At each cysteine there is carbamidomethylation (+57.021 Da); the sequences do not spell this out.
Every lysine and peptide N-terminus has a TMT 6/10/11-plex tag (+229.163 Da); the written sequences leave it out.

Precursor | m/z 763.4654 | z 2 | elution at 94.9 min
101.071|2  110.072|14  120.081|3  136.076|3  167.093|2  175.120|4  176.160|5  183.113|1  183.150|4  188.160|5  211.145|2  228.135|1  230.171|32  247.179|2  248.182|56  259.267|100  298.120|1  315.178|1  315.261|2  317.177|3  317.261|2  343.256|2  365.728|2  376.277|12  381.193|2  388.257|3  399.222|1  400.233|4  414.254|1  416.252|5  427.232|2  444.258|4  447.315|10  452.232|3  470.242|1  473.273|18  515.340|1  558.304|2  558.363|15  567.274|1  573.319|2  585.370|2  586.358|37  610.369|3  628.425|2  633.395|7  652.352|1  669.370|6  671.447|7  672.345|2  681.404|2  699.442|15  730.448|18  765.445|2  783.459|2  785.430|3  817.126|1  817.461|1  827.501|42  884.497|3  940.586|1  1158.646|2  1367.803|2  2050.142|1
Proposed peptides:
1. WGLIPPWAK (prob. 99%)
Modified residues: only the fixed ones
Formula: C71[13C]8H118N14[15N]2O14
Precursor error: -3.9 ppm
Share of listed intensity explained: 46%
Bond coverage: 8 of 8
Precursor neutral mass: 1524.916 Da
Ions assigned:
- whole tag, 230.17
- y4++, 365.73
- y1, 376.28
- int(PPW), 381.19
- a1, 388.26
- y5++, 414.25
- b1, 416.25
- y2, 447.32
- int(PPWA), 452.23
- b2, 473.27
- a3, 558.36
- b3, 586.36
- y3, 633.40
- a4, 671.45
- b4, 699.44
- y4, 730.45
- y5, 827.50
- y6, 940.59

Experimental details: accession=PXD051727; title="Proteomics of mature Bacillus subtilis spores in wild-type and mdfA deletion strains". The origin of the sample is Bacillus subtilis PY79. Conditions of this sample: strain: PY79; material: mature spores; extract: high pH reversed-phase peptide fraction; fraction: 8. Enzyme: trypsin. Run on Orbitrap Fusion.